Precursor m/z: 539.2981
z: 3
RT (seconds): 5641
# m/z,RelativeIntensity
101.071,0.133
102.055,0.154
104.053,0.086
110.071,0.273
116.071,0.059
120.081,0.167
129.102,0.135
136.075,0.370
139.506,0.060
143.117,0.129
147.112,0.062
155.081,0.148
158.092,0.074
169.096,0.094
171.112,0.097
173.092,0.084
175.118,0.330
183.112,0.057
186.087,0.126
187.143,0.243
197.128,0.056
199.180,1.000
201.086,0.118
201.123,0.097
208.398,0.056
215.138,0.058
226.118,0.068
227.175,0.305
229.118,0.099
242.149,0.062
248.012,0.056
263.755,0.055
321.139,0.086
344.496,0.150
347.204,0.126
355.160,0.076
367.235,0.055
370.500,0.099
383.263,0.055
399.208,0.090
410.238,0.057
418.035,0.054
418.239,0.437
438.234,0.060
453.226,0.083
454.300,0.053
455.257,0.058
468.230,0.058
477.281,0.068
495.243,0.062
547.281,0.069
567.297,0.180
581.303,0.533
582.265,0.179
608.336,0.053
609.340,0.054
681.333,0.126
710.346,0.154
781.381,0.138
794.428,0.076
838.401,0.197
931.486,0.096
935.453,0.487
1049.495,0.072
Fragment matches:
| m/z | ion |
|---|---|
| 102.055 | imm(E) |
| 136.075 | imm(Y) |
| 143.117 | int(GL-CO) |
| 155.081 | int(PG) |
| 158.092 | y1-NH3 |
| 171.112 | int(GL) |
| 173.092 | int(AT) |
| 175.118 | y1 |
| 199.180 | a2 |
| 201.086 | int(AE) |
| 226.118 | int(PGA) |
| 227.175 | b2 |
| 242.149 | int(GLA) |
| 347.204 | y3 |
| 355.160 | int(PGAE) |
| 383.263 | b4 |
| 418.239 | y4 |
| 468.230 | y9^2+ |
| 581.303 | y5 |
| 710.346 | y6 |
| 781.381 | y7 |
| 838.401 | y8 |
| 935.453 | y9 |
| 1049.495 | y10 |
Top candidate: LIVGLANPGAEYAATR
Estimated probability: 99%
Modified residues: none
Elemental formula: C72H118N20O22
Share of listed intensity explained: 58%
Backbone bonds with an ion: 11 of 15
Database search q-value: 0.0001
Protein: Peptidyl-tRNA hydrolase (pth, P0A7D3)
Location: 5-20
Precursor neutral mass: 1614.872 Da
Probably mixed in: QGLITLQDDELHINPAHSR/4 at m/z 540.03, with b2 186.087, y3 399.208, y5 567.297, y7 794.428, y8 931.486

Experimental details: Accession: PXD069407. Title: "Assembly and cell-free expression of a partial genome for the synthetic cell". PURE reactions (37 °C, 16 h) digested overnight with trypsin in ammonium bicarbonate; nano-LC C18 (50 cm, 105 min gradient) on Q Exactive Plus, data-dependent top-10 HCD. The peptides result from digestion with trypsin.